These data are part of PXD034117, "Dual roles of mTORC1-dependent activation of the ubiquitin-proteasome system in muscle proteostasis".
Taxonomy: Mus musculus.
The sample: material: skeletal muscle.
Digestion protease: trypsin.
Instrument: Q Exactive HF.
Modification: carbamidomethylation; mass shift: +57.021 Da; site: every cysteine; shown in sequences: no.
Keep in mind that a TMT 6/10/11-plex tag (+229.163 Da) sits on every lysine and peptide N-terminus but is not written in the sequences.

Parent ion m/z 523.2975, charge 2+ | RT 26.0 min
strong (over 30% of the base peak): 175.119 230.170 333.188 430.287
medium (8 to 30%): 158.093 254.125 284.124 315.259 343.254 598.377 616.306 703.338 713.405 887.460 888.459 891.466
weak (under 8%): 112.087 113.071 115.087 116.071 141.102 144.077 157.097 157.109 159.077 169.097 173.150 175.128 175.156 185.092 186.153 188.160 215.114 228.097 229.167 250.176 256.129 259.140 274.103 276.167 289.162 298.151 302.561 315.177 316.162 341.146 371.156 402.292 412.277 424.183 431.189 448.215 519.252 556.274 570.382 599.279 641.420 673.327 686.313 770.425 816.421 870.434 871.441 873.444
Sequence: LSPADGTR (prob. 99%)
Calculated mass: 1044.5767 Da; Backbone bonds with an ion: 7 of 7; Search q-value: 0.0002; Order not fixed by the main ion series: none
Explained peaks: 175.119 -> y1 | 276.167 -> y2 | 333.188 -> y3 | 448.215 -> y4 | 519.252 -> y5 | 616.306 -> y6 | 703.338 -> y7 | 343.254 -> b1 | 430.287 -> b2 | 598.377 -> b4 | 713.405 -> b5 | 770.425 -> b6 | 157.109 -> y1-H2O | 158.093 -> y1-NH3 | 259.140 -> y2-NH3 | 315.177 -> y3-H2O | 316.162 -> y3-NH3 | 431.189 -> y4-NH3 | 599.279 -> y6-NH3 | 686.313 -> y7-NH3 | 412.277 -> b2-H2O | 315.259 -> a1 | 402.292 -> a2 | 570.382 -> a4 | 141.102 -> int. PA-CO | 157.097 -> int. SP-CO | 159.077 -> int. GT | 169.097 -> int. PA | 185.092 -> int. SP | 256.129 -> int. SPA | 274.103 -> int. DGT | 284.124 -> int. PAD | 341.146 -> int. PADG | 371.156 -> int. SPAD | 112.087 -> Imm-R-NH3 | 230.170 -> whole tag